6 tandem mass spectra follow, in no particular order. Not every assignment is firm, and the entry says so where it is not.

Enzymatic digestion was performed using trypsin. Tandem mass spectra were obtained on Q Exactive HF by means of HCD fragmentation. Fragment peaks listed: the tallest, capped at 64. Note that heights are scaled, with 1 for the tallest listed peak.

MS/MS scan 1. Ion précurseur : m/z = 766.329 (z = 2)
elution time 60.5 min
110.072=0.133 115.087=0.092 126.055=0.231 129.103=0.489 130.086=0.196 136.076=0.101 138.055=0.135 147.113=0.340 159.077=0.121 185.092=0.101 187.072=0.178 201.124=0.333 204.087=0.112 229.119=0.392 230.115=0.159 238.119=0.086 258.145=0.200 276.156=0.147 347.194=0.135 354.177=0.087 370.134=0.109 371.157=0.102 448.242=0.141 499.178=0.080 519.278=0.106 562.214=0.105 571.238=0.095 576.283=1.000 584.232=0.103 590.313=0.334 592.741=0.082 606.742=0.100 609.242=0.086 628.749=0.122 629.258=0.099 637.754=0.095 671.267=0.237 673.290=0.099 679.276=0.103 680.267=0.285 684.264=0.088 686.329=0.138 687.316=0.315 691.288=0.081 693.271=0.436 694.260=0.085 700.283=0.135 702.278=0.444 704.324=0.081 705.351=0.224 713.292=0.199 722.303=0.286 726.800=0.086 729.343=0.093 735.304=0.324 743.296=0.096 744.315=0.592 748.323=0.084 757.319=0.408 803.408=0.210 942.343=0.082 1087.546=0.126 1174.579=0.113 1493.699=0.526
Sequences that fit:
#1 GETTTEAVDAATAEK and a potassium ion in place of a proton (+37.956 Da), position not fixed by the fragments (confidence 0.90)
Ions assigned:
110.072=0.133[?] 115.087=0.092[?] 126.055=0.231[?] 129.103=0.489[y1-H2O] 130.086=0.196[y1-NH3] 136.076=0.101[?] 138.055=0.135[?] 147.113=0.340[y1] 159.077=0.121[a2] 185.092=0.101[?] 187.072=0.178[b2] 201.124=0.333[?] 204.087=0.112[?] 229.119=0.392[?] 230.115=0.159[?] 238.119=0.086[?] 258.145=0.200[y2-H2O] 276.156=0.147[y2] 347.194=0.135[y3] 354.177=0.087[?] 370.134=0.109[?] 371.157=0.102[b4-H2O] 448.242=0.141[y4] 499.178=0.080[?] 519.278=0.106[y5] 562.214=0.105[?] 571.238=0.095[?] 576.283=1.000[?] 584.232=0.103[?] 590.313=0.334[y6] 592.741=0.082[?] 606.742=0.100[?] 609.242=0.086[?] 628.749=0.122[?] 629.258=0.099[?] 637.754=0.095[?] 671.267=0.237[?] 673.290=0.099[y13^2+] 679.276=0.103[?] 680.267=0.285[?] 684.264=0.088[?] 686.329=0.138[?] 687.316=0.315[?] 691.288=0.081[?] 693.271=0.436[?] 694.260=0.085[?] 700.283=0.135[?] 702.278=0.444[?] 704.324=0.081[?] 705.351=0.224[?] 713.292=0.199[?] 722.303=0.286[?] 726.800=0.086[?] 729.343=0.093[?] 735.304=0.324[?] 743.296=0.096[y7] 744.315=0.592[?] 748.323=0.084[?] 757.319=0.408[precursor-H2O^2+] 803.408=0.210[?] 942.343=0.082[b9] 1087.546=0.126[?] 1174.579=0.113[?] 1493.699=0.526[?]

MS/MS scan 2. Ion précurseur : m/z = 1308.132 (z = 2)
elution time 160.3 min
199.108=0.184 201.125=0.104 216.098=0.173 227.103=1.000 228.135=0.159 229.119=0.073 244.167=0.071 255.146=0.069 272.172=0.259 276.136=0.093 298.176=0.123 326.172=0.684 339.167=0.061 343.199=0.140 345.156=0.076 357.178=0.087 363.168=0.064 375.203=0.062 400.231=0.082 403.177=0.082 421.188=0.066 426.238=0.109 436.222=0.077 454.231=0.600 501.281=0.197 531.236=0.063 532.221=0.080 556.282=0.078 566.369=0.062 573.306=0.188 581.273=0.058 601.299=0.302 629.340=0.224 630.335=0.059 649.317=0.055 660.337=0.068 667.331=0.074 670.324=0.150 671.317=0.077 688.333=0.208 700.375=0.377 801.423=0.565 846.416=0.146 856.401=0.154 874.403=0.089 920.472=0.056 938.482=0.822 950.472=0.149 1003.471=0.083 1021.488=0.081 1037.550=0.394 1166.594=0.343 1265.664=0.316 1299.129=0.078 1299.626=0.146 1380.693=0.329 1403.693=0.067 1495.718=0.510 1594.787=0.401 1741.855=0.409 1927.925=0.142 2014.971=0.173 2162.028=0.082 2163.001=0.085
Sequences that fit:
#1 PEVQFSWFVDDVEVHTAQTQPR (confidence 0.99)
Calculated monoisotopic mass: 2614.2452 Da
Ions assigned:
199.108=0.184[a2] 201.125=0.104[int. EV-CO] 216.098=0.173[?] 227.103=1.000[b2] 228.135=0.159[int. VQ] 229.119=0.073[int. EV] 244.167=0.071[?] 255.146=0.069[y2-NH3] 272.172=0.259[y2] 276.136=0.093[int. QF] 298.176=0.123[a3] 326.172=0.684[b3] 339.167=0.061[int. EVQ-H2O] 343.199=0.140[?] 345.156=0.076[int. QFS-H2O] 357.178=0.087[int. EVQ] 363.168=0.064[int. QFS] 375.203=0.062[int. VQF] 400.231=0.082[y3] 403.177=0.082[int. FSW-H2O] 421.188=0.066[int. FSW] 426.238=0.109[a4] 436.222=0.077[b4-H2O] 454.231=0.600[b4] 501.281=0.197[y4] 531.236=0.063[?] 532.221=0.080[?] 556.282=0.078[?] 566.369=0.062[?] 573.306=0.188[a5] 581.273=0.058[?] 601.299=0.302[b5] 629.340=0.224[y5] 630.335=0.059[?] 649.317=0.055[?] 660.337=0.068[a6] 667.331=0.074[?] 670.324=0.150[b6-H2O] 671.317=0.077[?] 688.333=0.208[b6] 700.375=0.377[y6] 801.423=0.565[y7] 846.416=0.146[a7] 856.401=0.154[b7-H2O] 874.403=0.089[b7] 920.472=0.056[y8-H2O] 938.482=0.822[y8] 950.472=0.149[?] 1003.471=0.083[b8-H2O] 1021.488=0.081[b8] 1037.550=0.394[y9] 1166.594=0.343[y10] 1265.664=0.316[y11] 1299.129=0.078[precursor-H2O^2+] 1299.626=0.146[precursor-NH3^2+] 1380.693=0.329[y12] 1403.693=0.067[?] 1495.718=0.510[y13] 1594.787=0.401[y14] 1741.855=0.409[y15] 1927.925=0.142[y16] 2014.971=0.173[y17] 2162.028=0.082[y18] 2163.001=0.085[?]

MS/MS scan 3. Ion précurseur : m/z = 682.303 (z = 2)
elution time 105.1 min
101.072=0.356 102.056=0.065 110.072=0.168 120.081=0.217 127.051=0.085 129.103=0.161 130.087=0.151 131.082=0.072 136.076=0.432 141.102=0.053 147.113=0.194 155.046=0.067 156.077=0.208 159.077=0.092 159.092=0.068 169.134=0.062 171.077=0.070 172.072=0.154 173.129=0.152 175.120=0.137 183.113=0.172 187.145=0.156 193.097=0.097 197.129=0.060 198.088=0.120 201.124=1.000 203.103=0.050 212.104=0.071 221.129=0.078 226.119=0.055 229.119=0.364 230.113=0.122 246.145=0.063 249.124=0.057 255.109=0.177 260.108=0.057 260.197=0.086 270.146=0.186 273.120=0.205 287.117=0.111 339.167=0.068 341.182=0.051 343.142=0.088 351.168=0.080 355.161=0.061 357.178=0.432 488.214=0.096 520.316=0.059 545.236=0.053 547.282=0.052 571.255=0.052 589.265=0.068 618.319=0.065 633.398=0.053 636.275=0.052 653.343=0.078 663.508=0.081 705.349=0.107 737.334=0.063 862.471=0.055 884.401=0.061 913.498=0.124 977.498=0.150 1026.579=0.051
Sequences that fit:
#1 ASGYTFTSYVMH (confidence 0.85)
#2 something unlisted (confidence 0.15)
Calculated monoisotopic mass: 1362.5914 Da
Ions assigned:
101.072=0.356[?] 102.056=0.065[?] 110.072=0.168[imm H] 120.081=0.217[imm F] 127.051=0.085[?] 129.103=0.161[?] 130.087=0.151[?] 131.082=0.072[a2] 136.076=0.432[imm Y] 141.102=0.053[?] 147.113=0.194[?] 155.046=0.067[?] 156.077=0.208[y1] 159.077=0.092[b2] 159.092=0.068[?] 169.134=0.062[?] 171.077=0.070[?] 172.072=0.154[?] 173.129=0.152[?] 175.120=0.137[?] 183.113=0.172[?] 187.145=0.156[?] 193.097=0.097[?] 197.129=0.060[?] 198.088=0.120[b3-H2O] 201.124=1.000[?] 203.103=0.050[?] 212.104=0.071[?] 221.129=0.078[?] 226.119=0.055[?] 229.119=0.364[?] 230.113=0.122[?] 246.145=0.063[?] 249.124=0.057[?] 255.109=0.177[?] 260.108=0.057[?] 260.197=0.086[?] 270.146=0.186[?] 273.120=0.205[?] 287.117=0.111[y2] 339.167=0.068[?] 341.182=0.051[?] 343.142=0.088[?] 351.168=0.080[?] 355.161=0.061[?] 357.178=0.432[?] 488.214=0.096[?] 520.316=0.059[?] 545.236=0.053[?] 547.282=0.052[?] 571.255=0.052[?] 589.265=0.068[?] 618.319=0.065[?] 633.398=0.053[?] 636.275=0.052[y5] 653.343=0.078[?] 663.508=0.081[?] 705.349=0.107[?] 737.334=0.063[y6] 862.471=0.055[?] 884.401=0.061[y7] 913.498=0.124[?] 977.498=0.150[?] 1026.579=0.051[?]

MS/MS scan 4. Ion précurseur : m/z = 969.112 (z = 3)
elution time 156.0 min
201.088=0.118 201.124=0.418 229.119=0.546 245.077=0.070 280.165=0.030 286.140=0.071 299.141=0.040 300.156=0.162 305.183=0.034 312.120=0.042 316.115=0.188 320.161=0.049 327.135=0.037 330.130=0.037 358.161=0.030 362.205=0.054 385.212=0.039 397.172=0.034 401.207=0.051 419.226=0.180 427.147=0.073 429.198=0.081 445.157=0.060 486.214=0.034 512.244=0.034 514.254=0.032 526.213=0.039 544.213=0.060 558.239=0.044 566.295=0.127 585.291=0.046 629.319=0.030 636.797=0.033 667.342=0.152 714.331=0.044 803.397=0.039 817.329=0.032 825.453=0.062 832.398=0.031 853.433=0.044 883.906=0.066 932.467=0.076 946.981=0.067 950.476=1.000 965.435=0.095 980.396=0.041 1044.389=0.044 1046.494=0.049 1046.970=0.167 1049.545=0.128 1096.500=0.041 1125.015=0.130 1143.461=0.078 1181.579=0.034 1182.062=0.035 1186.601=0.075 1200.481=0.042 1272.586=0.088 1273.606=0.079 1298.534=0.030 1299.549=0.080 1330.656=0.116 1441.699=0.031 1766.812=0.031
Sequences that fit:
#1 VEAEDVGVYYC(+57.02)AHNLELP(+15.99)YTFGGGTK (confidence 0.30)
#2 VEAEDVGVYYC(+57.02)AH(+15.99)NLELPYTFGGGTK (confidence 0.05)
#3 something unlisted (confidence 0.65)
Ions assigned under the best match:
201.088=0.118[?] 201.124=0.418[a2] 229.119=0.546[b2] 245.077=0.070[?] 280.165=0.030[?] 286.140=0.071[?] 299.141=0.040[?] 300.156=0.162[b3] 305.183=0.034[y3] 312.120=0.042[int. EAE-H2O] 316.115=0.188[int. AED] 320.161=0.049[int. GVY] 327.135=0.037[?] 330.130=0.037[int. EAE] 358.161=0.030[?] 362.205=0.054[y4] 385.212=0.039[?] 397.172=0.034[?] 401.207=0.051[a4] 419.226=0.180[y5] 427.147=0.073[?] 429.198=0.081[b4] 445.157=0.060[int. EAED] 486.214=0.034[?] 512.244=0.034[?] 514.254=0.032[?] 526.213=0.039[b5-H2O] 544.213=0.060[?] 558.239=0.044[?] 566.295=0.127[y6] 585.291=0.046[?] 629.319=0.030[?] 636.797=0.033[?] 667.342=0.152[y7] 714.331=0.044[?] 803.397=0.039[?] 817.329=0.032[?] 825.453=0.062[?] 832.398=0.031[?] 853.433=0.044[?] 883.906=0.066[?] 932.467=0.076[?] 946.981=0.067[?] 950.476=1.000[?] 965.435=0.095[?] 980.396=0.041[?] 1044.389=0.044[?] 1046.494=0.049[?] 1046.970=0.167[?] 1049.545=0.128[?] 1096.500=0.041[?] 1125.015=0.130[?] 1143.461=0.078[?] 1181.579=0.034[?] 1182.062=0.035[?] 1186.601=0.075[?] 1200.481=0.042[?] 1272.586=0.088[b22^2+] 1273.606=0.079[?] 1298.534=0.030[?] 1299.549=0.080[?] 1330.656=0.116[?] 1441.699=0.031[?] 1766.812=0.031[?]

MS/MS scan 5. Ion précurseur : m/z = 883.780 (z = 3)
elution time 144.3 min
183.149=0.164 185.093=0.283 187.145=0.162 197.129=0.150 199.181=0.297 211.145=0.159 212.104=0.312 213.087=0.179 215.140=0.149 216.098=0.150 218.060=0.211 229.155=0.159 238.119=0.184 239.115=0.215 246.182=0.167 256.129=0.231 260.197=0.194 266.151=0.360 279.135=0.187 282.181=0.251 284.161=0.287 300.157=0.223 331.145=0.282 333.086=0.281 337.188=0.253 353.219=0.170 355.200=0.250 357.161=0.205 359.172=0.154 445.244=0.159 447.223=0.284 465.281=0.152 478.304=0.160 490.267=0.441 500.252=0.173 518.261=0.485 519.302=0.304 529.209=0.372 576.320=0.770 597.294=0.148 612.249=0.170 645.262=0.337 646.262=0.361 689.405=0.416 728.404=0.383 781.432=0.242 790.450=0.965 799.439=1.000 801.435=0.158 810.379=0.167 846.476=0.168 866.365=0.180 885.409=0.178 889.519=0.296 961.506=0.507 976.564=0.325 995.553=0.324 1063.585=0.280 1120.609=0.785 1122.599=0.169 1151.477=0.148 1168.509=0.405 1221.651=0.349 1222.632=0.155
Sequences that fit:
#1 APSVYPLAPVC(+57.02)GDTTGSSVTLGC(+57.02)LVK (confidence 0.99)
Calculated monoisotopic mass: 2648.3190 Da
Ions assigned:
183.149=0.164[int. PL-CO] 185.093=0.283[int. PS] 187.145=0.162[int. TL-CO] 197.129=0.150[int. PV] 199.181=0.297[?] 211.145=0.159[int. PL] 212.104=0.312[?] 213.087=0.179[?] 215.140=0.149[int. TL] 216.098=0.150[?] 218.060=0.211[int. C(+57.02)G] 229.155=0.159[y2-NH3] 238.119=0.184[b3-H2O] 239.115=0.215[?] 246.182=0.167[y2] 256.129=0.231[b3] 260.197=0.194[?] 266.151=0.360[int. PSV-H2O] 279.135=0.187[?] 282.181=0.251[int. PLA] 284.161=0.287[int. PSV] 300.157=0.223[?] 331.145=0.282[int. LGC(+57.02)] 333.086=0.281[int. C(+57.02)GD] 337.188=0.253[b4-H2O] 353.219=0.170[?] 355.200=0.250[b4] 357.161=0.205[int. PVC(+57.02)] 359.172=0.154[?] 445.244=0.159[int. YPLA] 447.223=0.284[int. PSVY] 465.281=0.152[?] 478.304=0.160[int. PLAPV] 490.267=0.441[a5] 500.252=0.173[b5-H2O] 518.261=0.485[b5] 519.302=0.304[y4] 529.209=0.372[int. PVC(+57.02)GD] 576.320=0.770[y5] 597.294=0.148[b6-H2O] 612.249=0.170[?] 645.262=0.337[?] 646.262=0.361[?] 689.405=0.416[y6] 728.404=0.383[b7] 781.432=0.242[b8-H2O] 790.450=0.965[y7] 799.439=1.000[b8] 801.435=0.158[?] 810.379=0.167[?] 846.476=0.168[?] 866.365=0.180[?] 885.409=0.178[?] 889.519=0.296[y8] 961.506=0.507[?] 976.564=0.325[y9] 995.553=0.324[b10] 1063.585=0.280[y10] 1120.609=0.785[y11] 1122.599=0.169[?] 1151.477=0.148[?] 1168.509=0.405[?] 1221.651=0.349[y12] 1222.632=0.155[?]

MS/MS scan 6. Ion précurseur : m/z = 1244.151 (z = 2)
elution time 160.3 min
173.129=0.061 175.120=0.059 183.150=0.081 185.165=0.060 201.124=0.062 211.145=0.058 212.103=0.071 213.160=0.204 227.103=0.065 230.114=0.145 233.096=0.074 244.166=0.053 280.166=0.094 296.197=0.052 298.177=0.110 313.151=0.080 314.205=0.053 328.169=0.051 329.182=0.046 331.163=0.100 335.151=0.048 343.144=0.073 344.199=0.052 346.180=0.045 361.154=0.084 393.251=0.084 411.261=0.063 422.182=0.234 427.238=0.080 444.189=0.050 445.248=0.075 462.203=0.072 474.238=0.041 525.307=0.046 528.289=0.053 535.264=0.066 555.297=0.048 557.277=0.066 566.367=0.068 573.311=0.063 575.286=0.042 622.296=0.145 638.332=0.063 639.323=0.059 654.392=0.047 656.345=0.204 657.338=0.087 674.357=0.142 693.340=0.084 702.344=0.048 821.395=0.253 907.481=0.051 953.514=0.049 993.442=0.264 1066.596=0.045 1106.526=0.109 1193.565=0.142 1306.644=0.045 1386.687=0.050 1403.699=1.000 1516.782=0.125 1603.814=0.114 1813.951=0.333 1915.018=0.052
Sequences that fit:
#1 ILMTQTPLSLPVSLGDQASISC(+57.02)R (confidence 0.90)
Calculated monoisotopic mass: 2486.2873 Da
Ions assigned:
173.129=0.061[?] 175.120=0.059[y1] 183.150=0.081[?] 185.165=0.060[?] 201.124=0.062[?] 211.145=0.058[?] 212.103=0.071[?] 213.160=0.204[?] 227.103=0.065[?] 230.114=0.145[?] 233.096=0.074[?] 244.166=0.053[?] 280.166=0.094[int. PLS-H2O] 296.197=0.052[int. LSL-H2O] 298.177=0.110[int. PLS] 313.151=0.080[int. TQT-H2O] 314.205=0.053[int. LSL] 328.169=0.051[int. LMT-H2O] 329.182=0.046[?] 331.163=0.100[int. TQT] 335.151=0.048[y2] 343.144=0.073[int. MTQ-H2O] 344.199=0.052[?] 346.180=0.045[int. LMT] 361.154=0.084[int. MTQ] 393.251=0.084[?] 411.261=0.063[int. PLSL] 422.182=0.234[y3] 427.238=0.080[?] 444.189=0.050[?] 445.248=0.075[?] 462.203=0.072[int. MTQT] 474.238=0.041[int. LMTQ] 525.307=0.046[?] 528.289=0.053[?] 535.264=0.066[y4] 555.297=0.048[?] 557.277=0.066[?] 566.367=0.068[?] 573.311=0.063[?] 575.286=0.042[?] 622.296=0.145[y5] 638.332=0.063[?] 639.323=0.059[?] 654.392=0.047[?] 656.345=0.204[?] 657.338=0.087[?] 674.357=0.142[?] 693.340=0.084[y6] 702.344=0.048[?] 821.395=0.253[y7] 907.481=0.051[?] 953.514=0.049[?] 993.442=0.264[y9] 1066.596=0.045[?] 1106.526=0.109[y10] 1193.565=0.142[y11] 1306.644=0.045[?] 1386.687=0.050[?] 1403.699=1.000[?] 1516.782=0.125[?] 1603.814=0.114[?] 1813.951=0.333[?] 1915.018=0.052[?]